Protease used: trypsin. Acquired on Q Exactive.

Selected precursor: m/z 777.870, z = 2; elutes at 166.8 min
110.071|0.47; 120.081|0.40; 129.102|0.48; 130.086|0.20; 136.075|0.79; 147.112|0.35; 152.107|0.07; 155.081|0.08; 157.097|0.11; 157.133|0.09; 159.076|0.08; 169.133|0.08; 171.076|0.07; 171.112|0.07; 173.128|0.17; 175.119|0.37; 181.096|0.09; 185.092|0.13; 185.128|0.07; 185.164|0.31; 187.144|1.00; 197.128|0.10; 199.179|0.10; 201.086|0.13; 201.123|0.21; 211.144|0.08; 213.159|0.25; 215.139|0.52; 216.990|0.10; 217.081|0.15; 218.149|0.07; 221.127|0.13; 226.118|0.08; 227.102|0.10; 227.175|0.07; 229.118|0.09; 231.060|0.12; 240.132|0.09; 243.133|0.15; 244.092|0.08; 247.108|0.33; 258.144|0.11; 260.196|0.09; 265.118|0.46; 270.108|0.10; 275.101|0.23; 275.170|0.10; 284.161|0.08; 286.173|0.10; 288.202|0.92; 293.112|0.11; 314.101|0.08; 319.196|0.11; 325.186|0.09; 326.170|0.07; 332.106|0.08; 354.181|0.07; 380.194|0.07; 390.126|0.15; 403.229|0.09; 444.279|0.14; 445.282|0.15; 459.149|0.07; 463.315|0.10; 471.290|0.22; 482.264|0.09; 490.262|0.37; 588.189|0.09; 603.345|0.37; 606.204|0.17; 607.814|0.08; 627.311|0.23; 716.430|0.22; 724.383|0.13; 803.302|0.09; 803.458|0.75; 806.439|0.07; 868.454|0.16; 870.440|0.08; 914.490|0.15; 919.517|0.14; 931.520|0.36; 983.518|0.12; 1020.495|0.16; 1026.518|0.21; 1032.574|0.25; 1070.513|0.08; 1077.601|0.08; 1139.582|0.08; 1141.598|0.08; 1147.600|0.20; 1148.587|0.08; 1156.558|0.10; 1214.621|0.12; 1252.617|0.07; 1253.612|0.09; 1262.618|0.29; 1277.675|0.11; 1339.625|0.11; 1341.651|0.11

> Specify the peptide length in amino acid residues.
13 residues long.

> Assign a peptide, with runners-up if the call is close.
EYDDTQSLLSDLR
Estimated confidence: high, 99%

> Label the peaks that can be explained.
imm(Y) at 136.075, y1 at 175.119, a2 at 265.118, b2-H2O at 275.101, y2 at 288.202, b2 at 293.112, int. DDT at 332.106, b3-H2O at 390.126, y3 at 403.229, y4 at 490.262, y5 at 603.345, b5-H2O at 606.204, y6 at 716.430, y7 at 803.458, y8-NH3 at 914.490, y8 at 931.520, y9 at 1032.574, y10 at 1147.600, y11 at 1262.618
Likely co-fragmented peptide: TLAESALQM[+15.9949]LYTAK [z=2] - y1 at 147.112, b2 at 215.139, y2 at 218.149, b3 at 286.173, y3 at 319.196, y7 at 870.440, y8 at 983.518, y10 at 1141.598